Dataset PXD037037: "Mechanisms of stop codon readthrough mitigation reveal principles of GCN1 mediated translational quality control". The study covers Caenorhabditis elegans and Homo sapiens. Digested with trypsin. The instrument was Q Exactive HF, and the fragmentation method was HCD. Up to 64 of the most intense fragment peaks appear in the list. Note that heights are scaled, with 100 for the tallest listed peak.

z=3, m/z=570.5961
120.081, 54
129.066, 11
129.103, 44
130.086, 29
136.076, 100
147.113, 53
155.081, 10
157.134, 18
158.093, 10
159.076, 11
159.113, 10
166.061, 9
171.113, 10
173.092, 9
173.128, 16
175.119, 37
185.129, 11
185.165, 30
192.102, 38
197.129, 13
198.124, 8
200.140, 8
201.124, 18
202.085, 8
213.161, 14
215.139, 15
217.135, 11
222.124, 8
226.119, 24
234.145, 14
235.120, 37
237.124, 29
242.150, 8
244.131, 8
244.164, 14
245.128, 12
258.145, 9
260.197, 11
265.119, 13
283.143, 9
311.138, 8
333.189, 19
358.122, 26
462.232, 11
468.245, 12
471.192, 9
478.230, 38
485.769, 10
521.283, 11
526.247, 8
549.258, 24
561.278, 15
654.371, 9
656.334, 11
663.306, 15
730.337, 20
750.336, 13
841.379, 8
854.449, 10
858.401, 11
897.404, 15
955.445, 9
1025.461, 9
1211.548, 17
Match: YTPHWQFSNSEASR
Estimated confidence: 99%
Next best: nothing close
Elemental formula: C76H104N22O24
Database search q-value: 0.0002
Order not fixed by the main ion series: Y1-T2, P3-H4, A12-S13
Peak identities:
  120.081 imm F
  136.076 imm Y
  158.093 y1-NH3
  175.119 y1
  237.124 a2
  245.128 y2-NH3
  265.119 b2
  333.189 y3
  462.232 y4
  549.258 y5
  663.306 y6
  750.336 y7
  897.404 y8
  1025.461 y9
  1211.548 y10